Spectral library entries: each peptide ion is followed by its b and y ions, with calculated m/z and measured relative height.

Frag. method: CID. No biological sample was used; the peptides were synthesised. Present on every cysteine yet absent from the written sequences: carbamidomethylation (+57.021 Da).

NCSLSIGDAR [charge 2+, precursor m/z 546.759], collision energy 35
175.119=5 = y1
246.156=23 = y2
266.148=1 = y5²⁺
275.081=42 = b2
361.183=9 = y3
362.113=11 = b3
366.206=1 = y7²⁺
418.204=55 = y4
475.197=11 = b4
489.737=11 = y9²⁺
531.289=29 = y5
562.229=7 = b5
618.321=80 = y6
675.313=8 = b6
731.405=34 = y7
732.334=13 = b7
818.437=100 = y8
847.361=13 = b8
918.399=2 = b9
978.467=1 = y9

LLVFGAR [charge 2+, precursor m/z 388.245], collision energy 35
225.627=1 = y4²⁺
227.175=72 = b2
246.156=1 = y2
275.161=9 = y5²⁺
303.178=16 = y3
326.244=25 = b3
331.703=1 = y6²⁺
450.246=54 = y4
473.312=6 = b4
530.334=1 = b5
549.314=100 = y5
601.371=1 = b6
662.398=4 = y6

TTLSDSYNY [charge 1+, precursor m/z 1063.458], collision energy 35
296.124=1 = y2
316.187=3 = b3
403.219=7 = b4
459.187=6 = y3
518.246=26 = b5
546.219=13 = y4
605.278=24 = b6
661.246=17 = y5
748.278=48 = y6
768.341=67 = b7
861.362=84 = y7
882.384=100 = b8
962.410=3 = y8

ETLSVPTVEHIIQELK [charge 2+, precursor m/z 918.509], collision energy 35
260.197=1 = y2
344.182=1 = b3
389.239=1 = y3
431.214=1 = b4
505.287=1 = y8²⁺
517.298=2 = y4
530.282=2 = b5
547.280=1 = b10²⁺
554.822=1 = y9²⁺
605.346=1 = y10²⁺
627.335=1 = b6
630.382=4 = y5
653.872=28 = y11²⁺
660.364=1 = b12²⁺
703.406=5 = y12²⁺
724.393=1 = b13²⁺
728.383=1 = b7
743.466=3 = y6
788.914=1 = b14²⁺
803.464=6 = y14²⁺
827.451=1 = b8
845.457=1 = b15²⁺
853.988=4 = y15²⁺
880.525=6 = y7
956.494=1 = b9
1009.568=10 = y8
1093.552=1 = b10
1108.636=2 = y9
1206.636=2 = b11
1209.684=3 = y10
1306.737=100 = y11
1319.721=3 = b12
1405.805=3 = y12
1447.779=1 = b13
1492.837=2 = y13
1576.822=2 = b14
1605.921=1 = y14
1689.906=1 = b15
1706.969=1 = y15

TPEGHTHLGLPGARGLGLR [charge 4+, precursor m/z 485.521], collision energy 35
173.116=1 = y3²⁺
175.119=1 = y1
199.108=6 = b2
224.482=1 = y6³⁺
229.658=1 = y4²⁺
248.161=1 = y7³⁺
254.117=1 = b7³⁺
258.169=1 = y5²⁺
261.619=1 = b5²⁺
267.168=1 = y8³⁺
288.203=1 = y2
291.812=1 = b8³⁺
299.519=7 = y9³⁺
312.143=1 = b6²⁺
328.150=3 = b3
336.219=1 = y6²⁺
337.214=1 = y10³⁺
345.224=1 = y3
356.221=1 = y11³⁺
371.738=11 = y7²⁺
380.672=10 = b7²⁺
380.865=10 = b11³⁺
385.172=1 = b4
393.916=4 = y12³⁺
400.248=3 = y8²⁺
423.551=4 = b13³⁺
437.214=15 = b8²⁺
439.602=15 = y13³⁺
448.775=31 = y9²⁺
458.309=4 = y4
465.725=14 = b9²⁺
473.284=20 = y14³⁺
475.585=2 = b14³⁺
494.592=1 = b15³⁺
505.317=8 = y10²⁺
515.330=2 = y5
518.971=9 = y15³⁺
522.231=9 = b5
522.267=9 = b10²⁺
532.286=16 = b16³⁺
533.828=78 = y11²⁺
537.978=47 = y16³⁺
551.294=1 = b17³⁺
570.793=3 = b11²⁺
580.992=100 = y17³⁺
588.988=4 = b18³⁺
590.370=56 = y12²⁺
599.304=3 = b12²⁺
613.343=78 = y18³⁺
623.278=4 = b6
634.823=2 = b13²⁺
658.899=10 = y13²⁺
671.431=1 = y6
709.423=5 = y14²⁺
742.468=3 = y7
760.337=3 = b7
777.952=1 = y15²⁺
797.926=1 = b16²⁺
799.490=1 = y8
806.463=1 = y16²⁺
873.421=1 = b8
896.542=1 = y9
919.511=1 = y18²⁺
930.443=1 = b9
1009.627=1 = y10
1043.527=1 = b10
1197.601=1 = b12

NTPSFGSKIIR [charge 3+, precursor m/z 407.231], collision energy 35
175.119=1 = y1
201.147=1 = y3²⁺
216.098=10 = b2
265.195=1 = y4²⁺
288.203=1 = y2
308.711=1 = y5²⁺
313.151=1 = b3
337.221=1 = y6²⁺
401.287=37 = y3
410.756=1 = y7²⁺
454.272=2 = y8²⁺
502.798=100 = y9²⁺
523.287=1 = b10²⁺
529.382=3 = y4
547.251=1 = b5
553.322=1 = y10²⁺
604.273=1 = b6
616.414=1 = y5
673.436=1 = y6
691.305=1 = b7
819.400=1 = b8
820.504=1 = y7
907.536=1 = y8

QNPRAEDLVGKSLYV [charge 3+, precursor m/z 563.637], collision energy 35
243.109=1 = b2
248.635=1 = b4²⁺
281.150=2 = y2
284.154=1 = b5²⁺
305.184=1 = y5²⁺
340.162=1 = b3
348.675=1 = b6²⁺
383.229=2 = y7²⁺
394.234=1 = y3
406.188=1 = b7²⁺
439.771=1 = y8²⁺
462.730=4 = b8²⁺
481.266=1 = y4
496.263=1 = b4
497.284=1 = y9²⁺
512.265=3 = b9²⁺
540.775=3 = b10²⁺
567.300=1 = b5
597.324=1 = y11²⁺
604.823=1 = b11²⁺
609.361=1 = y5
648.339=2 = b12²⁺
666.382=13 = y6
675.375=1 = y12²⁺
696.342=5 = b6
704.881=5 = b13²⁺
723.901=8 = y13²⁺
765.451=5 = y7
780.923=1 = y14²⁺
786.412=100 = b14²⁺
811.369=1 = b7
878.535=2 = y8
924.453=1 = b8
993.562=1 = y9
1023.522=1 = b9
1080.543=1 = b10
1122.604=1 = y10
1193.641=1 = y11
1208.638=1 = b11

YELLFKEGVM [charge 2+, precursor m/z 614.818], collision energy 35
249.127=2 = y2
282.147=1 = y5²⁺
293.113=51 = b2
306.148=1 = y3
406.197=47 = b3
412.223=1 = y7²⁺
435.191=4 = y4
462.247=1 = b7²⁺
468.765=6 = y8²⁺
519.281=33 = b4
533.286=1 = y9²⁺
540.292=8 = b9²⁺
563.286=38 = y5
666.350=19 = b5
710.354=100 = y6
794.445=3 = b6
823.438=44 = y7
923.487=5 = b7
936.522=63 = y8
980.509=4 = b8
1065.565=1 = y9
1079.577=26 = b9

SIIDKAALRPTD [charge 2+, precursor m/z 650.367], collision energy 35
201.123=8 = b2
235.092=2 = y2
314.207=6 = b3
332.145=21 = y3
350.205=1 = b7²⁺
372.206=1 = y7²⁺
406.747=1 = b8²⁺
429.234=11 = b4
436.253=22 = y8²⁺
484.798=6 = b9²⁺
488.246=30 = y4
493.767=11 = y9²⁺
533.324=4 = b10²⁺
550.309=38 = y10²⁺
557.329=8 = b5
583.848=17 = b11²⁺
601.330=28 = y5
606.851=7 = y11²⁺
628.366=53 = b6
672.367=63 = y6
699.404=16 = b7
743.405=100 = y7
812.488=15 = b8
871.500=32 = y8
968.589=52 = b9
986.527=29 = y9
1065.641=1 = b10
1099.611=10 = y10
1166.689=1 = b11